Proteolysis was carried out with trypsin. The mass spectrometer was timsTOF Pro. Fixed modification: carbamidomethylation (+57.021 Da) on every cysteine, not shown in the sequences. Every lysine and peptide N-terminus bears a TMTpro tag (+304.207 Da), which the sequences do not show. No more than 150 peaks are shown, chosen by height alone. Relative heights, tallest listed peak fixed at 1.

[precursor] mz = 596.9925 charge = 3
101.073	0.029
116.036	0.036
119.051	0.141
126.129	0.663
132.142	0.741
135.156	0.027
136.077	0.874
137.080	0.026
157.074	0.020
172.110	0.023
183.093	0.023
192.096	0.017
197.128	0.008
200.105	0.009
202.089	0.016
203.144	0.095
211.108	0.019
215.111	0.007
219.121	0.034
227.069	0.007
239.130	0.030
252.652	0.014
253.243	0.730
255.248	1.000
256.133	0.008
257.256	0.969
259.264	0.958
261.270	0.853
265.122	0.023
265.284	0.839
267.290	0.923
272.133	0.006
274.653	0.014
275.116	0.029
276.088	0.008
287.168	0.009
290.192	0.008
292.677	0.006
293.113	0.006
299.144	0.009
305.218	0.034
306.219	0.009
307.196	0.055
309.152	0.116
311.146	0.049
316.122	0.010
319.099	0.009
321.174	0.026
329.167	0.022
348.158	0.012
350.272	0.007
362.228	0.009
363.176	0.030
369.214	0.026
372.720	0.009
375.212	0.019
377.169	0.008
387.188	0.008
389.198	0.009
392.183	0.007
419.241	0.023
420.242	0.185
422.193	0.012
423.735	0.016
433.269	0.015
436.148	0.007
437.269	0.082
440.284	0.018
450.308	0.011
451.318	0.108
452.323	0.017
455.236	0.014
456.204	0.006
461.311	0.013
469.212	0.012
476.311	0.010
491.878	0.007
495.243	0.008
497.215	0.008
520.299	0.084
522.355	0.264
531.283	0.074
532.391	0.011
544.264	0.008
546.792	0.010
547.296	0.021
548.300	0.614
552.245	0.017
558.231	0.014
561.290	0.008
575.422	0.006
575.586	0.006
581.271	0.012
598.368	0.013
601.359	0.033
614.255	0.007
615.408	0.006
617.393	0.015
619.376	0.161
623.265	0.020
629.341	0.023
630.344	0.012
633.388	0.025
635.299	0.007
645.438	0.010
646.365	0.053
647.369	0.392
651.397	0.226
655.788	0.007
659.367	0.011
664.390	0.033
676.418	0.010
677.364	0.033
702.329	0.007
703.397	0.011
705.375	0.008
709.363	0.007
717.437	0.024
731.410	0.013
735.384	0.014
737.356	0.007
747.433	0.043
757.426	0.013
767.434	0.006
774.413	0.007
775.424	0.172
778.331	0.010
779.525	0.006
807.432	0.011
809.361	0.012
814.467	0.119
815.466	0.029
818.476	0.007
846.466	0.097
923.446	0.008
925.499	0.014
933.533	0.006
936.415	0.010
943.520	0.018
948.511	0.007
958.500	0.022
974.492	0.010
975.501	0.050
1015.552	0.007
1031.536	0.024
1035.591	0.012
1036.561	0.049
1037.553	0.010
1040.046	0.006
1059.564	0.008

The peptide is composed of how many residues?
A total of 10 residues.

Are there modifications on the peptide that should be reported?
No.

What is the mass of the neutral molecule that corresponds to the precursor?
A neutral mass of 1787.956 Da follows from (m/z − 1.00728) × 3.

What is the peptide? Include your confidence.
{"DQVQAEYEAK": "99%"}

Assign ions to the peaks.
{"136.077": "imm Y", "132.142": "tag reporter", "126.129": "tag reporter", "548.300": "b2", "647.369": "b3", "522.355": "y2", "651.397": "y3", "420.242": "b1", "775.424": "b4", "619.376": "a3", "814.467": "y4", "451.318": "y1", "846.466": "b5", "520.299": "a2", "531.283": "b2-NH3", "975.501": "b6", "747.433": "a4", "815.466": "y4 isotope", "135.156": "tag reporter", "137.080": "imm Y isotope", "633.388": "y3-H2O", "943.520": "y5", "452.323": "y1 isotope", "925.499": "y5-H2O", "757.426": "b4-H2O"}

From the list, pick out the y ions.
y1, y2, y3, y4 and y5.

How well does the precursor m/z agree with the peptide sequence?
m/z calculated: 596.9923. Resulting error: +0.3 ppm.

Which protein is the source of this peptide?
Sorting nexin-30 (Snx30, A0A8C2MR99), residues 345 to 354; the same sequence is also encoded elsewhere (other genes: 2).